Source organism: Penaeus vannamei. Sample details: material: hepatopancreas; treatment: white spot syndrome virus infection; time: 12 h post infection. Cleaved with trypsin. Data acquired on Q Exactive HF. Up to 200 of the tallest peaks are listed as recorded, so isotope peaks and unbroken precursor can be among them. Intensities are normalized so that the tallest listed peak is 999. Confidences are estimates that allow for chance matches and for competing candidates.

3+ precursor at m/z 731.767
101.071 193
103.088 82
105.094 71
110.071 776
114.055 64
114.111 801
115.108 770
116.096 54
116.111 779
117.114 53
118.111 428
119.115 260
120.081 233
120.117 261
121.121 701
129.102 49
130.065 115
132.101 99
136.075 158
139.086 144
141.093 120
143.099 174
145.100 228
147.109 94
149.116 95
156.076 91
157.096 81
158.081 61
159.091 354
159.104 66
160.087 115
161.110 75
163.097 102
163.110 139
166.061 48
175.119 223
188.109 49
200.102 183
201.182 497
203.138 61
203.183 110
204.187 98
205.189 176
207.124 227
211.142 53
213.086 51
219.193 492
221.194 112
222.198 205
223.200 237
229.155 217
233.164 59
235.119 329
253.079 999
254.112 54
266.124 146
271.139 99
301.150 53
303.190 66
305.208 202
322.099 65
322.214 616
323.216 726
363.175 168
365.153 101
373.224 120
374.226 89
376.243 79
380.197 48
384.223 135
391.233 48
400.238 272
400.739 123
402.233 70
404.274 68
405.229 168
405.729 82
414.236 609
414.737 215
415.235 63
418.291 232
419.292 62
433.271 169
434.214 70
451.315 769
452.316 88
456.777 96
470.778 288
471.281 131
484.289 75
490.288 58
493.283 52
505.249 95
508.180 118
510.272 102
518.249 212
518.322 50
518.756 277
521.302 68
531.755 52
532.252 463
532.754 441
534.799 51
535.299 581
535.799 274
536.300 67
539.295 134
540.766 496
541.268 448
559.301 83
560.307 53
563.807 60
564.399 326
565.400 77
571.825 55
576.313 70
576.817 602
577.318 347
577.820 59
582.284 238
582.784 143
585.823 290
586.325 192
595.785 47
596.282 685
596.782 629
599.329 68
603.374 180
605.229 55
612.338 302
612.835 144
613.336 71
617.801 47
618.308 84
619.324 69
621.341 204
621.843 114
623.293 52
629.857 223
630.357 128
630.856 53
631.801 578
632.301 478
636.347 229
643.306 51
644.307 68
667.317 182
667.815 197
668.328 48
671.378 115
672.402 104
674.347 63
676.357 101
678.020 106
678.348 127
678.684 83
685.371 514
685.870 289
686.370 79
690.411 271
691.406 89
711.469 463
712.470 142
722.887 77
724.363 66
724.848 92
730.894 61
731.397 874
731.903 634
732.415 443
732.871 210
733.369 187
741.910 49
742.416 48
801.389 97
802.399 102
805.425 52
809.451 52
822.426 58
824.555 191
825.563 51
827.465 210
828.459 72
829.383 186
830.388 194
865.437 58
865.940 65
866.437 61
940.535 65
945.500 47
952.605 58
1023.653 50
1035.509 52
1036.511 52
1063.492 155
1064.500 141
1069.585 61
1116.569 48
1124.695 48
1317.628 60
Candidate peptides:
- (itraq8)-QGLSHLETAQIFLK(itraq8), probability 0.99
Modified residues: an iTRAQ 8-plex tag on the N-terminus and an iTRAQ 8-plex tag on K14; Calculated monoisotopic mass: 2192.2779 Da; Explained intensity: 37%; Cleavages seen: 13 of 13; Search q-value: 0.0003; Protein match: Epoxide hydrolase (C7M84_013199, A0A3R7M6S0); Organism: Penaeus vannamei; Neutral mass: 2192.279 Da
Marked peaks:
y1: 451.315
y2: 564.399
y3: 711.469
y4: 824.555
y5: 952.605
y6: 1023.653
y7: 1124.695
b1: 433.271
b2: 490.288
b3: 603.374
b4: 690.411
b5: 827.465
b5^2: 414.236
b6^2: 470.778
b7: 1069.585
b7^2: 535.299
b8^2: 585.823
b9^2: 621.341
b10^2: 685.371
b11^2: 741.910
b4-H2O: 672.402
b5-H2O: 809.451
b5-H2O^2: 405.229
b8-H2O^2: 576.817
b9-H2O^2: 612.338
internal TAQ: 301.150
immonium Q: 101.071
immonium H: 110.071
reporter ion: 114.111
reporter ion: 115.108
reporter ion: 116.111
reporter ion: 117.114
reporter ion: 118.111
reporter ion: 119.115
reporter ion: 120.117
reporter ion: 121.121
b5-H2O^2 iso1: 405.729
b5^2 iso1: 414.737
b5^2 iso2: 415.235
y1 iso1: 452.316
b6^2 iso1: 471.281
b7^2 iso1: 535.799
b7^2 iso2: 536.300
y2 iso1: 565.400
b8-H2O^2 iso1: 577.318
b8-H2O^2 iso2: 577.820
b8^2 iso1: 586.325
b9-H2O^2 iso1: 612.835
b9-H2O^2 iso2: 613.336
b9^2 iso1: 621.843
b10^2 iso1: 685.870
b10^2 iso2: 686.370
y3 iso1: 712.470
b11^2 iso1: 742.416
y4 iso1: 825.563